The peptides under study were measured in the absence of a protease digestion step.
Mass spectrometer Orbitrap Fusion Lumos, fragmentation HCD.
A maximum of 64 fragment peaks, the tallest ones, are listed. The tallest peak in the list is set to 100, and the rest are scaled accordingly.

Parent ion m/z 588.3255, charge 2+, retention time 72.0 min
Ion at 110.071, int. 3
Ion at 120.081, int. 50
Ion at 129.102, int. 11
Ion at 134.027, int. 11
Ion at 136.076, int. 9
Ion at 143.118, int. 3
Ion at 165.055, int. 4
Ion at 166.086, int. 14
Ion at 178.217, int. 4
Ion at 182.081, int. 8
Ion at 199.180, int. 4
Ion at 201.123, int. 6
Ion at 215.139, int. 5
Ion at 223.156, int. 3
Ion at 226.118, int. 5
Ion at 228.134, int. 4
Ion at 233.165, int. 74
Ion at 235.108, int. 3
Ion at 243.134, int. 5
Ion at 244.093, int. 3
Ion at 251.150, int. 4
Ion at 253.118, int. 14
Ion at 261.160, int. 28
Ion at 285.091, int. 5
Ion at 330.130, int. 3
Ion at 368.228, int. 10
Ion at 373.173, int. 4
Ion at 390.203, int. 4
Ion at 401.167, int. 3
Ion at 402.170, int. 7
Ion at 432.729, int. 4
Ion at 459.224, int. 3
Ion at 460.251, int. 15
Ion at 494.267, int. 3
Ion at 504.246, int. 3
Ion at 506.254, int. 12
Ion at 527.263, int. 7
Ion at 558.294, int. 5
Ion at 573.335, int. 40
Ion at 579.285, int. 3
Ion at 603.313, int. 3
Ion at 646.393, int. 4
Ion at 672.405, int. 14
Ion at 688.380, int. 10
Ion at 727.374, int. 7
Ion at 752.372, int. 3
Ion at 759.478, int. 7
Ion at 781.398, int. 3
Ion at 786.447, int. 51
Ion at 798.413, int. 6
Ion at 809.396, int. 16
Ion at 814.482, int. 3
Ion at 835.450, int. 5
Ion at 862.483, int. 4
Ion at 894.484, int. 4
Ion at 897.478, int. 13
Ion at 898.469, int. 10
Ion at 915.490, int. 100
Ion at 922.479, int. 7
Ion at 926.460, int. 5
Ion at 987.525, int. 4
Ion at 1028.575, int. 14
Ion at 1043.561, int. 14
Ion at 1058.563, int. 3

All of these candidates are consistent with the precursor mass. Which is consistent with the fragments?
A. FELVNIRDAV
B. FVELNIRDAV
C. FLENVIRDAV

Choice C (FLENVIRDAV). b and y ions matched to peaks: 9 for A, 7 for B and 13 for C.

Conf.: 0.99
Fragment ions: 120.081 (Imm-F) | 215.139 (int LE-CO) | 233.165 (a2) | 243.134 (int LE) | 244.093 (int EN) | 261.160 (b2) | 390.203 (b3) | 460.251 (y4) | 494.267 (b8++) | 504.246 (b4) | 573.335 (y5) | 603.313 (b5) | 672.405 (y6) | 786.447 (y7) | 897.478 (y8-H2O) | 898.469 (y8-NH3) | 915.490 (y8) | 987.525 (b8) | 1028.575 (y9) | 1058.563 (b9)